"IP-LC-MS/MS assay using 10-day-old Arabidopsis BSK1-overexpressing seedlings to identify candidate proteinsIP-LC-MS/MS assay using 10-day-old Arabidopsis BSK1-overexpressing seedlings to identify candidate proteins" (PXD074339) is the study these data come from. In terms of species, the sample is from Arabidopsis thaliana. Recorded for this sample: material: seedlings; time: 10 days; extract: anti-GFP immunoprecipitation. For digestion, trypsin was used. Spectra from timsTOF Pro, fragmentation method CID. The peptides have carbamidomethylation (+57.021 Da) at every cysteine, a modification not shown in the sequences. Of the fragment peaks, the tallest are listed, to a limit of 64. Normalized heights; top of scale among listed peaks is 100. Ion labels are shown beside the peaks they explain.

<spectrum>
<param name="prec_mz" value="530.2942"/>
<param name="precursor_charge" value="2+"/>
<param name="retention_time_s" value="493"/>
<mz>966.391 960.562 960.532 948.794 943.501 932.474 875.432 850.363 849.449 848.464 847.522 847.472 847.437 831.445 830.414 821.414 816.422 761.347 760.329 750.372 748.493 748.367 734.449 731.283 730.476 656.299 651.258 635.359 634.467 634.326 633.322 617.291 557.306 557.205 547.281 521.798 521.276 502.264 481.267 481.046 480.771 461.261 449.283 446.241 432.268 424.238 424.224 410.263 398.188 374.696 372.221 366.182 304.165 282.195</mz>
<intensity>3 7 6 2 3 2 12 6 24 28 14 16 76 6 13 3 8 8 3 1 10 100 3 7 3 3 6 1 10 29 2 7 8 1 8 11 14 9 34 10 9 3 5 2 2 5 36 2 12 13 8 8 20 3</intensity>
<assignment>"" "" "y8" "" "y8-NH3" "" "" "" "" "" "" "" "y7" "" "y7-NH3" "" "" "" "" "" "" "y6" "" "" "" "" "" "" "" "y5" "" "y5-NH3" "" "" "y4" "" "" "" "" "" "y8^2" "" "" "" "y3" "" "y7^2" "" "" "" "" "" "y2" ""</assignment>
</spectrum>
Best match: VIVNSDKER - 0.99
Modifications: none; Formula: C44H78N14O16; Error: +1.7 ppm